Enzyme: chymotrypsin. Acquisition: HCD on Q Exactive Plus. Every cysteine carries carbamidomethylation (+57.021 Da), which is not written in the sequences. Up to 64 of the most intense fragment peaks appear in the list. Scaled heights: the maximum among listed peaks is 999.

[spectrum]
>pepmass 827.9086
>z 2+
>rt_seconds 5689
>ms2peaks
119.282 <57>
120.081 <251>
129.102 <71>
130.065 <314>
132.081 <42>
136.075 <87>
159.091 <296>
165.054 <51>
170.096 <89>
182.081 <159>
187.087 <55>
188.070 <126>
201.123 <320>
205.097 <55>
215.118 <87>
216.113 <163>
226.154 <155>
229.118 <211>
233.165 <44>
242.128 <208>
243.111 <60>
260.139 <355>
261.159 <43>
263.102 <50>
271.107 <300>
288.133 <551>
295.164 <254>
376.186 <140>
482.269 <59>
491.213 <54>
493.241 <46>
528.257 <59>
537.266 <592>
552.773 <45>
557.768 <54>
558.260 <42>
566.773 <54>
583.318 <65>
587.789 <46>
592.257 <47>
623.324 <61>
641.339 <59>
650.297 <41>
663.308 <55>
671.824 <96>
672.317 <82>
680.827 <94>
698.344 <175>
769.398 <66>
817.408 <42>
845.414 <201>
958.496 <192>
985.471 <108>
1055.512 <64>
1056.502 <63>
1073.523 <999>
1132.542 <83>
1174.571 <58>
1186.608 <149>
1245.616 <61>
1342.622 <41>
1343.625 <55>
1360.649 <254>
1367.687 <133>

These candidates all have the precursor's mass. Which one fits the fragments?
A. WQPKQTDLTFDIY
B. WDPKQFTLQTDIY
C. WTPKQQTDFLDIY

C
Ion matches (b and y): 7 for A, 6 for B and 13 for C.

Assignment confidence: almost certain
Interpreted peaks:
Imm-F	120.081
Imm-Y	136.075
Imm-W	159.091
y1	182.081
a2	260.139
b2	288.133
y2	295.164
internal DFL	376.186
internal PKQQ	482.269
internal DFLD	491.213
b8(2+)	493.241
b9-18(2+)	557.768
b9-17(2+)	558.260
b9(2+)	566.773
internal PKQQT	583.318
b5	641.339
b11-18(2+)	671.824
b11-17(2+)	672.317
b11(2+)	680.827
internal PKQQTD	698.344
b6	769.398
b8	985.471
b9	1132.542
b10	1245.616
b11-17	1343.625
b11	1360.649
y11	1367.687